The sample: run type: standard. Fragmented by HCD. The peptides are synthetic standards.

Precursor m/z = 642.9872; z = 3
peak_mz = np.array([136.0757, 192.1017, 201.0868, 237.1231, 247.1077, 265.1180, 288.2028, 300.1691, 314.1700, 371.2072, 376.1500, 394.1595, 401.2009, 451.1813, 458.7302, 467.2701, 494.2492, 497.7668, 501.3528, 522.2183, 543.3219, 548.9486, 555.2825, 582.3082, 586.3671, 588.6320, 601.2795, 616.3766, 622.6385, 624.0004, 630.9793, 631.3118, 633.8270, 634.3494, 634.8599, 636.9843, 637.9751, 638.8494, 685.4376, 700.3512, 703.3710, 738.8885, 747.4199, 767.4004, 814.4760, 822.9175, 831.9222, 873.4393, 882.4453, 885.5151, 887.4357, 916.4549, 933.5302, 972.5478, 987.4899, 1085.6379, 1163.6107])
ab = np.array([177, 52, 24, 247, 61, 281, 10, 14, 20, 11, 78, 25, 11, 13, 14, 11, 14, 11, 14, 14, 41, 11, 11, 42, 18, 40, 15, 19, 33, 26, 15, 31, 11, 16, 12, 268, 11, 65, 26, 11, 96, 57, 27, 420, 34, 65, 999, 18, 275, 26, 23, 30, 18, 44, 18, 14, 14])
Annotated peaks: 501.3528 -> y_4+ | 616.3766 -> y_5+ +D | 747.4199 -> y_6+ +M | 1163.6107 -> y_10+ | 582.3082 -> y_10++ | 638.8494 -> y_11++ +L | 703.3710 -> y_12++ +E | 738.8885 -> y_13++ +A | 767.4004 -> y_14++ +G | 831.9222 -> y_15++ +E | 882.4453 -> y_16++ +T | 588.6320 -> y_16+++ | 265.1180 -> b_2+ +YT | 394.1595 -> b_3+ +E | 451.1813 -> b_4+ +G | 522.2183 -> b_5+ +A | 822.9175 -> y_15-H2O++ | 873.4393 -> y_16-H2O++ | 247.1077 -> b_2-H2O+ | 376.1500 -> b_3-H2O+ | 237.1231 -> a_2+ | 636.9843 -> precursor-H2O+++ | 201.0868 -> AE internal | 314.1700 -> AEL internal | 136.0757 -> immonium Y
Ranking:
* YTEGAELTESVMDVVRK, very strong
Modified residues: none | Chemical formula: C82H135N21O30S | Explained intensity: 84% | Bonds covered: 10 of 16 | Observed mass: 1925.940 Da